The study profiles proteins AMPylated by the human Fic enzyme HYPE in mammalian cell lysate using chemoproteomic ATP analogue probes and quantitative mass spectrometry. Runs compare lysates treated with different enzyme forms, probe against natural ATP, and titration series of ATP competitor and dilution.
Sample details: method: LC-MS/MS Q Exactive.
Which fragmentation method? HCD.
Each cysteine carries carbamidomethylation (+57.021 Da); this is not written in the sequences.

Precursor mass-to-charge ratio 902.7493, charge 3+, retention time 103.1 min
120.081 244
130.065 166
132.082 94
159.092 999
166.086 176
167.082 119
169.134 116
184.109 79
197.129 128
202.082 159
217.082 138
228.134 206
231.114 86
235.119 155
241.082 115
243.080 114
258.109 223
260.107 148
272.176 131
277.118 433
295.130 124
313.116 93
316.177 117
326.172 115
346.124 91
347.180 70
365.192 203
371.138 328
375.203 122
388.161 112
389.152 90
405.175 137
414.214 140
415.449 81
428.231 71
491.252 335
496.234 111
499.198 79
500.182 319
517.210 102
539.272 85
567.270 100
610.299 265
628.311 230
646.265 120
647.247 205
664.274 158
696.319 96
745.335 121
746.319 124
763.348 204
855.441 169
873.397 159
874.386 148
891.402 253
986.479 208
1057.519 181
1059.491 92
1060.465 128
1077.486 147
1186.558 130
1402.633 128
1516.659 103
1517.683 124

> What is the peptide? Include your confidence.
QMQEFVQWLNSEEAMNLHPVEF
Estimated probability: 99%

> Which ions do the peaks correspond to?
{"y1": 166.09, "y2": 295.13, "y4": 491.25, "y5": 628.31, "y7": 855.44, "y8": 986.48, "y9": 1057.52, "y10": 1186.56, "y12": 1402.63, "b2": 260.11, "b4": 517.21, "b5": 664.27, "b6": 763.35, "b7": 891.40, "b8": 1077.49, "y2-H2O": 277.12, "y5-H2O": 610.30, "b2-NH3": 243.08, "b3-NH3": 371.14, "b4-H2O": 499.20, "b4-NH3": 500.18, "b5-H2O": 646.27, "b5-NH3": 647.25, "b6-H2O": 745.34, "b6-NH3": 746.32, "b7-H2O": 873.40, "b7-NH3": 874.39, "b8-NH3": 1060.47, "int(PV-CO)": 169.13, "int(PV)": 197.13, "int(NS)": 202.08, "int(SE)": 217.08, "int(VQ)": 228.13, "int(HP)": 235.12, "int(QE)": 258.11, "int(PVE)": 326.17, "int(SEE)": 346.12, "int(NLH)": 365.19, "int(FVQ)": 375.20, "int(MQE)": 389.15, "int(QEF)": 405.18, "int(VQW)": 414.21, "int(QWL)": 428.23, "int(MNLH)": 496.23, "immonium F": 120.08, "immonium W": 159.09}